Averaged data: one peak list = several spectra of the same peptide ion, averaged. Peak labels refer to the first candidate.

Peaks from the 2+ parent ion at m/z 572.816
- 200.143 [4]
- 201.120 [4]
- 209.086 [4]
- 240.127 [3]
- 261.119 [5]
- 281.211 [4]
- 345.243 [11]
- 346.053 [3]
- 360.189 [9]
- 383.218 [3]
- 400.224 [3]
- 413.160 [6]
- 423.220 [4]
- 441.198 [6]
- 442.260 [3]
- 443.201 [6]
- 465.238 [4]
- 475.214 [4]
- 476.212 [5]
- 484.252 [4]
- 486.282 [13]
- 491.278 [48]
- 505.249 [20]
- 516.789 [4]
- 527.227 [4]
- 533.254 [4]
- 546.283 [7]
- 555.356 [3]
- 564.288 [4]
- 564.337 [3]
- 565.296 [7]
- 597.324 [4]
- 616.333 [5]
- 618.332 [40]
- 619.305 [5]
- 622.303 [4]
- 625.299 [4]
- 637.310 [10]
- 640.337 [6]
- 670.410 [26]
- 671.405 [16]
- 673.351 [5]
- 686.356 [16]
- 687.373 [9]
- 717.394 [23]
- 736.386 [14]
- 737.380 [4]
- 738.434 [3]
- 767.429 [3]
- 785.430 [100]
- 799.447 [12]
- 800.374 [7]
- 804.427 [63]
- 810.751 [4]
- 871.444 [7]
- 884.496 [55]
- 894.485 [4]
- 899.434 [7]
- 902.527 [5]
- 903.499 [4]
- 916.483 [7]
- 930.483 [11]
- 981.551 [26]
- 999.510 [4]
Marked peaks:
261.119: b2
345.243: y3
360.189: b3
441.198: internal-DVPE
475.214: b4
491.278: y9^2
564.288: parent-NH3^2
637.310: internal-PVDVPE
670.410: y6
671.405: y6 isotope
767.429: y7-H2O
785.430: y7
800.374: b7
871.444: a8
884.496: y8
899.434: b8
981.551: y9
Rank 1: YPVDVPEVVK 99%
Share of listed intensity explained: 47% | Order taken from the database: V5-E7, V9-K10

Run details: The sample comes from Zea mays. Fragmentation was done with CID.